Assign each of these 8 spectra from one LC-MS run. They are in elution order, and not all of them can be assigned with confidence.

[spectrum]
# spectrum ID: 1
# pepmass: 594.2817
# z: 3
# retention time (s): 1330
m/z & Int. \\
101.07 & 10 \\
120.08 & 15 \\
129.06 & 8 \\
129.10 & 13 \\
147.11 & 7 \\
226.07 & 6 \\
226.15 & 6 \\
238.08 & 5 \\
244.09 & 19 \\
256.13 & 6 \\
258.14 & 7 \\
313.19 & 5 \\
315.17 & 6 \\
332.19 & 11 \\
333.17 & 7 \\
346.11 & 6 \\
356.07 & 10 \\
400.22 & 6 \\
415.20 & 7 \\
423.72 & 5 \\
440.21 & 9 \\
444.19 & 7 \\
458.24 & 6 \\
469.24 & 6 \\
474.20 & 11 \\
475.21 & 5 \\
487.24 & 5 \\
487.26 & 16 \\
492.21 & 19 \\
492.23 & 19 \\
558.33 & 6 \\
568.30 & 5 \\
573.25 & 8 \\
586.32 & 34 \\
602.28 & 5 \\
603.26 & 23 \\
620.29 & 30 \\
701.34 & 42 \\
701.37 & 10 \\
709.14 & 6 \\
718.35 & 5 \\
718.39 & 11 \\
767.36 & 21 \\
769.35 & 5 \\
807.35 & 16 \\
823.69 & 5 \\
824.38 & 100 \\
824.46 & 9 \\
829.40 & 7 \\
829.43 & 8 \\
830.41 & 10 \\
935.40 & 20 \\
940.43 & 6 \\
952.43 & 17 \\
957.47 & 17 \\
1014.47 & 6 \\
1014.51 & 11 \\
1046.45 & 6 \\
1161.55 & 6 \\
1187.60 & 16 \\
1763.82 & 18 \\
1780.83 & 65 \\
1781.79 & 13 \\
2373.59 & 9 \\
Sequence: KPSSSVDQQGFQC[Carbamidomethyl]GQK
Reliability: 99%
Chemical formula: C73H117N23O27S | Precursor mass error: +1.3 ppm | Cleavages seen: 12 of 15 | Organism: Mus musculus
Assignments: 824.38 -> y7; 1780.83 -> parent; 701.34 -> b7; 586.32 -> b6; 620.29 -> y5; 603.26 -> y5-NH3; 767.36 -> y6; 935.40 -> y8-NH3; 492.23 -> y4; 952.43 -> y8; 957.47 -> b9; 487.26 -> b5; 807.35 -> y7-NH3; 332.19 -> y3; 573.25 -> internal-PSSSVD; 829.40 -> b8; 415.20 -> b8++; 258.14 -> y2-NH3; 1014.47 -> b10; 469.24 -> b5-H2O; 400.22 -> b4; 1161.55 -> b11; 226.15 -> b2; 940.43 -> b9-NH3; 315.17 -> y3-NH3; 568.30 -> b6-H2O; 313.19 -> b3; 769.35 -> y14-H2O++

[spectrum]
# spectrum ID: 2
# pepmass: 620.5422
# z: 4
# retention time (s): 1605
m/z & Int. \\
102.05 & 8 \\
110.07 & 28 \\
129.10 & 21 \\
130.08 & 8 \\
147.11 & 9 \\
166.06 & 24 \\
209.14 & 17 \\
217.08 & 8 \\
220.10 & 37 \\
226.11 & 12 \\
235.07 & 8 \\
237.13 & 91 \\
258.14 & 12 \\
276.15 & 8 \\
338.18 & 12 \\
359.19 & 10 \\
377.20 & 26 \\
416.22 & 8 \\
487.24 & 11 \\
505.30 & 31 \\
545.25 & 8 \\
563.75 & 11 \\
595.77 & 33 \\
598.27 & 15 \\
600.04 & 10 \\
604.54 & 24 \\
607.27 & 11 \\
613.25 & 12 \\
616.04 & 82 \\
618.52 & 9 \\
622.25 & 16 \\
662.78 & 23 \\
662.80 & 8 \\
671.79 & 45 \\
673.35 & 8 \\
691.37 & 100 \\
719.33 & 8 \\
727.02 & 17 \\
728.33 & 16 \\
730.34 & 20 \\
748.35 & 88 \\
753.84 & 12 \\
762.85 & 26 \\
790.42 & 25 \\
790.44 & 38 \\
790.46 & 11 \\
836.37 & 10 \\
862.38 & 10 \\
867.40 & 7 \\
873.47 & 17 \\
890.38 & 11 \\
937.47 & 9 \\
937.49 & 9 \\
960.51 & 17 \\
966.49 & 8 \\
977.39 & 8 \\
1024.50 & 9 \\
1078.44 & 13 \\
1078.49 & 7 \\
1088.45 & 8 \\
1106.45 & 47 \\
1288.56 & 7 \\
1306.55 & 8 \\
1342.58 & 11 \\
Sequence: VHTVRDEEC[Carbamidomethyl]SELSM[Oxidation]VADKTEK
Reliability: 99%
Chemical formula: C100H167N29O40S2 | Precursor mass error: +1.2 ppm | Cleavages seen: 13 of 20
Assignments: 691.37 -> y6; 237.13 -> b2; 748.35 -> y19+++; 616.04 -> parent-H2O++++; 671.79 -> b11++; 790.44 -> y7; 595.77 -> y20++++; 505.30 -> y4; 110.07 -> b2-H2O++; 762.85 -> b13-H2O++; 377.20 -> y3; 604.54 -> parent-CH4SO++++; 662.78 -> b11-H2O++; 873.47 -> y8-CH4SO; 209.14 -> a2; 728.33 -> b12++; 598.27 -> b10-H2O++; 338.18 -> b3; 258.14 -> y2-H2O; 563.75 -> b9++; 607.27 -> b10++; 1342.58 -> b11; 836.37 -> b14-H2O++; 359.19 -> y3-H2O; 937.47 -> y8; 1024.50 -> y9; 673.35 -> y6-H2O; 217.08 -> internal-SE; 276.15 -> y2; 416.22 -> internal-ADKT; 719.33 -> b12-H2O++

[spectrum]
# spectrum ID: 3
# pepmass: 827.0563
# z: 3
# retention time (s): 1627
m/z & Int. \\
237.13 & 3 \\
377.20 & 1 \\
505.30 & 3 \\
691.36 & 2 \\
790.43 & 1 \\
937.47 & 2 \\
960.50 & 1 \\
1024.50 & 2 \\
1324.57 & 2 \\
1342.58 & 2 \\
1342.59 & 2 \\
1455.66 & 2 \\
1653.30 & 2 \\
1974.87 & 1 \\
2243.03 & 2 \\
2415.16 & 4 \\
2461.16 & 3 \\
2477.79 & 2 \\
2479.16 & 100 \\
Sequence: VHTVRDEEC[Carbamidomethyl]SELSM[Oxidation]VADKTEK
Reliability: 90%
Chemical formula: C100H167N29O40S2 | Precursor mass error: +4.2 ppm | Cleavages seen: 8 of 20
Assignments: 2479.16 -> parent; 237.13 -> b2; 505.30 -> y4; 1342.58 -> b11; 1455.66 -> b12; 1324.57 -> b11-H2O; 1024.50 -> y9; 2243.03 -> y19; 937.47 -> y8; 691.36 -> y6; 1974.87 -> b17; 960.50 -> y9-CH4SO; 790.43 -> y7; 377.20 -> y3

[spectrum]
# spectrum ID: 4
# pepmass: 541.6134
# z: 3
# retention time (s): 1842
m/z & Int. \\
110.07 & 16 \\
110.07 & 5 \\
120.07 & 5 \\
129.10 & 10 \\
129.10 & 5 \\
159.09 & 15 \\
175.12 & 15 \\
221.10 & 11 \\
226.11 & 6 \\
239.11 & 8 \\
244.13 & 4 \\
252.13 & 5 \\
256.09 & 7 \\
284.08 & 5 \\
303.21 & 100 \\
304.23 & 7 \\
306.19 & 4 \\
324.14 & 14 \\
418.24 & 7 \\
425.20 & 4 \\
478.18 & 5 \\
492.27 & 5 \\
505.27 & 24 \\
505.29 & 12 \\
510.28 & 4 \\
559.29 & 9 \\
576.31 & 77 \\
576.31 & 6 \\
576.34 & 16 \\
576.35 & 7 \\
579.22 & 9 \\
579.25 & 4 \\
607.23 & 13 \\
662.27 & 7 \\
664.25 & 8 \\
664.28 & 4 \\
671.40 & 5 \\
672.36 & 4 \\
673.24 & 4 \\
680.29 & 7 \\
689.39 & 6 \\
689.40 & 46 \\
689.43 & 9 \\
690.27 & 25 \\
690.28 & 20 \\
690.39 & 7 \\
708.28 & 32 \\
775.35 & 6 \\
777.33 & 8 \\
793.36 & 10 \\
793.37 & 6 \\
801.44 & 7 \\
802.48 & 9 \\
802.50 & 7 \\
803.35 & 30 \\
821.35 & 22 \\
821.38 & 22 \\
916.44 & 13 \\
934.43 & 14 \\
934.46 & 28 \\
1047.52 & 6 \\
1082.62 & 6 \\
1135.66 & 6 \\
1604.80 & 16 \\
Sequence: no confident match

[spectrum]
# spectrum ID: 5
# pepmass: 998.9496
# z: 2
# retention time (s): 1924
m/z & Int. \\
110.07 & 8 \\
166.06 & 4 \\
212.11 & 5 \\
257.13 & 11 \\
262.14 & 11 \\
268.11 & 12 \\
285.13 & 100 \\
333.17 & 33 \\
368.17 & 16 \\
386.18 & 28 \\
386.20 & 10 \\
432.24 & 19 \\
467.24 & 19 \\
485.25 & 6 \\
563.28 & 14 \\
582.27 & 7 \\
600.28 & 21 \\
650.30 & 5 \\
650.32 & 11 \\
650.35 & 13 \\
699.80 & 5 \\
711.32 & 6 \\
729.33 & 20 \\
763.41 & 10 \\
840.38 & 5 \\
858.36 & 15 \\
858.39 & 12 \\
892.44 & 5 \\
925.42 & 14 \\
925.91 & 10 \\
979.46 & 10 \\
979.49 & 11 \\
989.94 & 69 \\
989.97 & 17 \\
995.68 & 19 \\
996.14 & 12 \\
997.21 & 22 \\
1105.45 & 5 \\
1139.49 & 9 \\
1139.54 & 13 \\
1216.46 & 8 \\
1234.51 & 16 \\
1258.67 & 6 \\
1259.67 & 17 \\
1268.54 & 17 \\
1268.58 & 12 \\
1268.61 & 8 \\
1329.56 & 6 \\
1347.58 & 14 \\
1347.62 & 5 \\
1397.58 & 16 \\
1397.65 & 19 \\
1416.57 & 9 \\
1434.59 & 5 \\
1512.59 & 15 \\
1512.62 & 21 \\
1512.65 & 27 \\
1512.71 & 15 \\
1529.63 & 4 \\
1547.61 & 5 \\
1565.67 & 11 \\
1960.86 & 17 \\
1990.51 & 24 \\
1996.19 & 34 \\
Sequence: FHTVDEEC[Carbamidomethyl]SELSMVADK
Reliability: 99%
Chemical formula: C83H129N21O32S2 | Precursor mass error: +14.6 ppm | Cleavages seen: 15 of 16 | Organism: Mus musculus
Assignments: 285.13 -> b2; 989.94 -> parent-H2O++; 333.17 -> y3; 386.18 -> b3; 1512.62 -> y13; 600.28 -> b5; 729.33 -> b6; 432.24 -> y4; 467.24 -> b4-H2O; 1268.54 -> y11; 368.17 -> b3-H2O; 1397.58 -> y12; 858.36 -> b7; 1347.58 -> b11; 925.42 -> y16++; 563.28 -> y5; 262.14 -> y2; 650.32 -> y6; 979.46 -> y9; 763.41 -> y7; 1416.57 -> b12-H2O; 1139.49 -> y10; 110.07 -> Imm-H; 1216.46 -> b10-H2O; 582.27 -> b5-H2O; 485.25 -> b4; 711.32 -> b6-H2O; 1329.56 -> b11-H2O; 892.44 -> y8; 1547.61 -> b13-H2O; 1434.59 -> b12

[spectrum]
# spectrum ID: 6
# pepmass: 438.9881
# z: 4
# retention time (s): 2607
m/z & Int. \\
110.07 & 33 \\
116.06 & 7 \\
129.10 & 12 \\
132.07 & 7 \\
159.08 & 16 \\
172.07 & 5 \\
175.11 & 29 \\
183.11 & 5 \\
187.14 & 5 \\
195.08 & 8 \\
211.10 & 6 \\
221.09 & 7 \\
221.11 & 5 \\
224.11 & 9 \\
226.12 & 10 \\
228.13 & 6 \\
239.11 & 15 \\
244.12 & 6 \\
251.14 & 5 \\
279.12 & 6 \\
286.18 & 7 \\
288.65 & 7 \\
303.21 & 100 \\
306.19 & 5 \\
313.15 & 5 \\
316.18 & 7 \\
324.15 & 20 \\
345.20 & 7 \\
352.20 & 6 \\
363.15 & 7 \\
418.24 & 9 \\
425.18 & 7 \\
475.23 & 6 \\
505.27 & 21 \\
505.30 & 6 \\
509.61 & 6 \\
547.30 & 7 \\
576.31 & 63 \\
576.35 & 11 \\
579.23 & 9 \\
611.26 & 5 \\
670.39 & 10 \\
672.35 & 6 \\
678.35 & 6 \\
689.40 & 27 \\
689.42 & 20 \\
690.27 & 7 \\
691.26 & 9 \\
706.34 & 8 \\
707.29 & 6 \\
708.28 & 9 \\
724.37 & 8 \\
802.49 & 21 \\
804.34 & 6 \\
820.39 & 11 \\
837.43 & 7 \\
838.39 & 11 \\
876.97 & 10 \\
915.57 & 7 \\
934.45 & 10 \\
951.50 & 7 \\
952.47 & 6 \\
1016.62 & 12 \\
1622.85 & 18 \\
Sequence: INGEWHTIILASDKR
Reliability: 99%
Chemical formula: C78H125N23O23 | Precursor mass error: -4.9 ppm | Cleavages seen: 11 of 14
Assignments: 303.21 -> y2; 576.31 -> y5; 689.40 -> y6; 802.49 -> y7; 505.27 -> y4; 324.15 -> internal-WH; 1622.85 -> y14-NH3; 1016.62 -> y9; 838.39 -> b7; 670.39 -> y11++; 934.45 -> b8-NH3; 876.97 -> parent++; 418.24 -> y3; 915.57 -> y8; 288.65 -> y5++; 547.30 -> y14+++; 286.18 -> y2-NH3; 345.20 -> y6++; 228.13 -> b2; 211.10 -> b2-NH3; 352.20 -> internal-HTI

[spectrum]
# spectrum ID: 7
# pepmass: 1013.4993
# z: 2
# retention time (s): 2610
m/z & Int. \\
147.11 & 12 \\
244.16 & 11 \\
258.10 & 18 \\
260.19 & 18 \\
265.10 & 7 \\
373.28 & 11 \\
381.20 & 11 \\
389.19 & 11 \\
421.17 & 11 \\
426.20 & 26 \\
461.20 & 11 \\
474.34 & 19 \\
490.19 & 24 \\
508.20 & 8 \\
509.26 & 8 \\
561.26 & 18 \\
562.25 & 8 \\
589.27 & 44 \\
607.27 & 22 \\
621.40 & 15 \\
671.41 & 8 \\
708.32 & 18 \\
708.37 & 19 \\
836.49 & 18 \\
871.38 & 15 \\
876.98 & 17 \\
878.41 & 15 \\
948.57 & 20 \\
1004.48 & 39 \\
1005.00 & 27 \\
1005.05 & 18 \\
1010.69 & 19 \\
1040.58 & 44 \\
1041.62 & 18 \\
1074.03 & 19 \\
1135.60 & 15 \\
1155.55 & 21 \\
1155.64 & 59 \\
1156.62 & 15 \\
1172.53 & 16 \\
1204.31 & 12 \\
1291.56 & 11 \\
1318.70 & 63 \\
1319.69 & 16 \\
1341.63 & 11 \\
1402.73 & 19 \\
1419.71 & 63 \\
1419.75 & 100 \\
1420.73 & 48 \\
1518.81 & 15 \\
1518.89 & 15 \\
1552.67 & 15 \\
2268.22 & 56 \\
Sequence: AGEYSVTYDGFNTFTILK
Reliability: 99%
Chemical formula: C94H136N20O30 | Precursor mass error: +5.4 ppm | Cleavages seen: 11 of 17 | Organism: Mus musculus
Assignments: 1419.71 -> y12; 589.27 -> b6-H2O; 1040.58 -> y9; 1004.48 -> parent-H2O++; 1005.00 -> parent-NH3++; 490.19 -> b5-H2O; 607.27 -> b6; 474.34 -> y4; 836.49 -> y7; 708.32 -> b7; 1518.81 -> y13; 1552.67 -> b14; 621.40 -> y5; 871.38 -> b8; 147.11 -> y1; 373.28 -> y3; 421.17 -> b4; 508.20 -> b5

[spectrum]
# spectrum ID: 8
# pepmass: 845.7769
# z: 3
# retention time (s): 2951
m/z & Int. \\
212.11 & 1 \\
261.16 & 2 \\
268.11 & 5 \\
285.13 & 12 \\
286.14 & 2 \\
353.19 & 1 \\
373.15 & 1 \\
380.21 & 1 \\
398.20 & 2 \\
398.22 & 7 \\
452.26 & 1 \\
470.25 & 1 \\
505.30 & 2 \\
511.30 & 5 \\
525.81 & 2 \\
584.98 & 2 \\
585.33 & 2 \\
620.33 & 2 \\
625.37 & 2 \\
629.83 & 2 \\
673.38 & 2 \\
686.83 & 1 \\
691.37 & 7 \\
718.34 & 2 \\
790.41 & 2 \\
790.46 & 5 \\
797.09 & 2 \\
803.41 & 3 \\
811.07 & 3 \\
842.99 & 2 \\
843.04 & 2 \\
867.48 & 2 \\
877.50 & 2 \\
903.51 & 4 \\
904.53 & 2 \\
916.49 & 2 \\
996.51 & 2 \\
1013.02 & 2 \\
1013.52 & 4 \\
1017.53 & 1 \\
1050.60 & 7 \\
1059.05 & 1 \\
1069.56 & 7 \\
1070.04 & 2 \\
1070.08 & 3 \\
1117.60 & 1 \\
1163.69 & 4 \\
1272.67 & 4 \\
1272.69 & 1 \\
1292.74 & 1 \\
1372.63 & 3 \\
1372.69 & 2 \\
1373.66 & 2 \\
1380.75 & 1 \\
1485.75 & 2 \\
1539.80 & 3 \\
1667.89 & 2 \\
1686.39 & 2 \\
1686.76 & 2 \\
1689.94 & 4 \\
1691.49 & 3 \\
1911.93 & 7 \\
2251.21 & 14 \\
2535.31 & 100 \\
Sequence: FHIIINEEC[Carbamidomethyl]SEIFLVADKTEK
Reliability: 99%
Chemical formula: C114H179N27O36S | Precursor mass error: +14.3 ppm | Cleavages seen: 13 of 20 | Organism: Mus musculus
Assignments: 2535.31 -> parent; 2251.21 -> y19; 285.13 -> b2; 1050.60 -> y9; 398.22 -> b3; 691.37 -> y6; 1911.93 -> y16; 1069.56 -> y18++; 511.30 -> b4; 903.51 -> y8; 1163.69 -> y10; 1013.52 -> y17++ 13C; 1372.63 -> b11; 1539.80 -> y13; 996.51 -> b8; 505.30 -> y4; 525.81 -> y9++; 286.14 -> internal-VAD; 867.48 -> b7; 620.33 -> y5; 1013.02 -> y17++; 1292.74 -> y11; 380.21 -> b3-H2O; 452.26 -> y8++; 686.83 -> b11++

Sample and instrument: The sample analysed here came from Mus musculus. Experimental condition: material: urine. Peptides were generated by digestion with trypsin. Which instrument? TripleTOF 5600.